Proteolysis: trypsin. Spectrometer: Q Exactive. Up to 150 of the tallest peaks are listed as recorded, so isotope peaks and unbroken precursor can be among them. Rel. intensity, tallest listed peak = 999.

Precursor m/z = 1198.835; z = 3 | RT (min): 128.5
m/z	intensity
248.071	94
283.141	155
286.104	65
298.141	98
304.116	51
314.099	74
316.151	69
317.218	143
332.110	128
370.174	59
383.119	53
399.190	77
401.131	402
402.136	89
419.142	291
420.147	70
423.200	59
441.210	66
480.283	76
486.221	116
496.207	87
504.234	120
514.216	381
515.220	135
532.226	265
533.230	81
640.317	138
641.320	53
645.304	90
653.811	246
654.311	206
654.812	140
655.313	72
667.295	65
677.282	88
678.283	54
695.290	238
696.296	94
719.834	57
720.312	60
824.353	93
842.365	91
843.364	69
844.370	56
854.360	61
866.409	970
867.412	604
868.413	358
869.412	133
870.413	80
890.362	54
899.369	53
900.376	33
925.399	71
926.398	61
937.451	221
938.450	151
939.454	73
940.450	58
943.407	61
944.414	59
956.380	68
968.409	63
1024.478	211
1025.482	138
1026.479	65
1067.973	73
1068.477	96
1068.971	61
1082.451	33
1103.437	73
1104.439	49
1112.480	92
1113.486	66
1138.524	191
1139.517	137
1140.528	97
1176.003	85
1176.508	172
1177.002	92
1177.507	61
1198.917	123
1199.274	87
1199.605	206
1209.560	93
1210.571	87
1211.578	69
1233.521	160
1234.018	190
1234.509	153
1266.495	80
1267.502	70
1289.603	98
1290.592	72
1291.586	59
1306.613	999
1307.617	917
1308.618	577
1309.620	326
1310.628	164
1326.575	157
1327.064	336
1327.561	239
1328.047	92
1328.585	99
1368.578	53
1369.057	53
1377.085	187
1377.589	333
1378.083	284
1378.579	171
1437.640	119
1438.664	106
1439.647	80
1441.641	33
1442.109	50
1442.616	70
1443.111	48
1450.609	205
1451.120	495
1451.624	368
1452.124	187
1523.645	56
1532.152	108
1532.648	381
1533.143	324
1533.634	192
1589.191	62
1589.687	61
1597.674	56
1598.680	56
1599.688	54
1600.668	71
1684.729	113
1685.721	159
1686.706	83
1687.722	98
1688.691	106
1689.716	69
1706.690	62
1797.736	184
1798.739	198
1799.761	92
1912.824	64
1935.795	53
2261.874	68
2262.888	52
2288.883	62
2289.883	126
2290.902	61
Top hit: DTDSLYFTWDTDSIDISC[Carbamidomethyl]MPANSAPEC[Carbamidomethyl]YGLK plus a sodium ion in place of a proton (+21.982 Da), site not determined
Estimated probability: 0.90
Precursor neutral mass: 3593.483 Da
Ions assigned: 1306.613 = y12 | 866.409 = y7 | 1307.617 = y12 isotope | 867.412 = y7 isotope | 1308.618 = y12 2nd isotope | 1451.120 = y25²⁺ isotope | 401.131 = b4-H2O | 514.216 = b5-H2O | 1532.648 = y26²⁺ isotope | 1451.624 = y25²⁺ 2nd isotope | 868.413 = y7 2nd isotope | 1377.589 = y24²⁺ isotope | 1309.620 = y12 3rd isotope | 1533.143 = y26²⁺ 2nd isotope | 419.142 = b4 | 1378.083 = y24²⁺ 2nd isotope | 532.226 = b5 | 653.811 = y12²⁺ | 695.290 = b6 | 937.451 = y8 | 1024.478 = y9 | 654.311 = y12²⁺ isotope | 1450.609 = y25²⁺ | 1798.739 = b15 isotope | 1533.634 = y26²⁺ 3rd isotope | 1138.524 = y10 | 1234.018 = y22²⁺ isotope | 1452.124 = y25²⁺ 3rd isotope | 1377.085 = y24²⁺ | 1797.736 = b15 | 1176.508 = y21²⁺ isotope | 1378.579 = y24²⁺ 3rd isotope | 1233.521 = y22²⁺ | 1685.721 = y15 isotope | 1326.575 = y23²⁺ | 283.141 = int(PAN) | 1234.509 = y22²⁺ 2nd isotope | 938.450 = y8 isotope | 317.218 = y3 | 654.812 = y12²⁺ 2nd isotope | 640.317 = y5 | 1025.482 = y9 isotope | 515.220 = b5-H2O isotope | 869.412 = y7 3rd isotope | 332.110 = b3 | 2289.883 = b19 isotope | 504.234 = y9-NH3²⁺ | 1437.640 = y13 | 1684.729 = y15 | 1532.152 = y26²⁺ | 1289.603 = y12-NH3 | 298.141 = int(APE) | 1068.477 = y19²⁺ isotope | 248.071 = int(SC[Carbamidomethyl]) | 696.296 = b6 isotope | 1209.560 = y11 | 824.353 = b7-H2O | 1177.002 = y21²⁺ 2nd isotope | 842.365 = b7 | 645.304 = y12-NH3²⁺ | 402.136 = b4-H2O isotope | 677.282 = b6-H2O | 1210.571 = y11 isotope | 1176.003 = y21²⁺ | 533.230 = b5 isotope | 480.283 = y4 | 314.099 = b3-H2O | 939.454 = y8 2nd isotope | 1067.973 = y19²⁺ | 655.313 = y12²⁺ 3rd isotope | 925.399 = b8-H2O | 420.147 = b4 isotope | 1442.616 = y25-NH3²⁺ isotope | 316.151 = int(DSL) | 843.364 = b7 isotope | 1211.578 = y11 2nd isotope | 1689.716 = y29²⁺ | 441.210 = int(PANSA) | 1026.479 = y9 2nd isotope | 667.295 = a6 | 2288.883 = b19 | 1177.507 = y21²⁺ 3rd isotope | 2290.902 = b19 2nd isotope | 943.407 = b8 | 926.398 = b8-H2O isotope | 1068.971 = y19²⁺ 2nd isotope | 944.414 = b8 isotope | 370.174 = int(PANS) | 940.450 = y8 3rd isotope | 844.370 = b7 2nd isotope | 1523.645 = y26-NH3²⁺ | 1597.674 = y14 | 1598.680 = y14 isotope | 1599.688 = y14 2nd isotope | 678.283 = b6-H2O isotope | 641.320 = y5 isotope | 1368.578 = y24-NH3²⁺ | 304.116 = a3 | 1442.109 = y25-NH3²⁺ | 1443.111 = y25-NH3²⁺ 2nd isotope